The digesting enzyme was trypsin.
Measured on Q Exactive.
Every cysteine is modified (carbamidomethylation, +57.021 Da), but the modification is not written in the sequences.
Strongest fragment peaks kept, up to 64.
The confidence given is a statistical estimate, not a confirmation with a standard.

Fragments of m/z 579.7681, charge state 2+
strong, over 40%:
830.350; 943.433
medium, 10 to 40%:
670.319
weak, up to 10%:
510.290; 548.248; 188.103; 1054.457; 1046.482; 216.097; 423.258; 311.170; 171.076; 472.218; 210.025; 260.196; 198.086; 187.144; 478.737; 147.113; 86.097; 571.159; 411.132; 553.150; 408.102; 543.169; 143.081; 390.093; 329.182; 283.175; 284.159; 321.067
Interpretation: NTLCCSYLK
Confidence: very high
Alternative assignments: -
PTMs: only the fixed ones
Elemental formula: C48H79N13O16S2
Monoisotopic mass: 1157.5209 Da
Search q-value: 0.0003
Annotated peaks: y1 at 147.11; y2 at 260.20; y3 at 423.26; y4 at 510.29; y5 at 670.32; y6 at 830.35; y7 at 943.43; y7²⁺ at 472.22; b2 at 216.10; b3 at 329.18; b2-H2O at 198.09; b3-H2O at 311.17; a2 at 188.10; int(CC) at 321.07; int(CCS) at 408.10; int(CSY) at 411.13; int(CCSY) at 571.16; immonium L/I at 86.10